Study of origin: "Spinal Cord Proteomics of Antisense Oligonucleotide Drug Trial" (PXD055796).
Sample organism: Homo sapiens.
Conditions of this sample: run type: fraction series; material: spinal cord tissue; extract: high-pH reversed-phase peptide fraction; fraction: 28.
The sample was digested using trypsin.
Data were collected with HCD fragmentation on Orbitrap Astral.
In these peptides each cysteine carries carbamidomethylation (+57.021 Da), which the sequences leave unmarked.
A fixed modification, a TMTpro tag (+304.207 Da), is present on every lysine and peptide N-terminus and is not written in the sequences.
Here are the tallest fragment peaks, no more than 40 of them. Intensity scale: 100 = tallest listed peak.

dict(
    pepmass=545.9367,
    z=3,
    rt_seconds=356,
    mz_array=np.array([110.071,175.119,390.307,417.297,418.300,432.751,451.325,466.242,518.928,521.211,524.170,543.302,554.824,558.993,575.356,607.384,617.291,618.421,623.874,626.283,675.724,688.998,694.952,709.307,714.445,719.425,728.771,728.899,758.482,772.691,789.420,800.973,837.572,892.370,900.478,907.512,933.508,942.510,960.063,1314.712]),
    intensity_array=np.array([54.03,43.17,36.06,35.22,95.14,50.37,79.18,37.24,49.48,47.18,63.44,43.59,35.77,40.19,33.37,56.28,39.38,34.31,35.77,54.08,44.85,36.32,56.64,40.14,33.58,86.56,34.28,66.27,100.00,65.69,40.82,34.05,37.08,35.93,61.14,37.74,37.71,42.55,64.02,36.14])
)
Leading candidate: LLSNM(+15.99)MCQYR
Posterior probability: 65%
Not ruled out: LLSNMM(+15.99)CQYR (30%)
The peaks do not settle the modification site.
From protein: Proteasome subunit beta type-8 (PSMB8, P28062)
Location: 154-163
Assigned peaks for the leading candidate: 175.119 is y_1 | 466.242 is y_3 | 626.283 is y_4 | 418.300 is b_1 | 618.421 is b_3 | 714.445 is b_4-H2O | 390.307 is a_1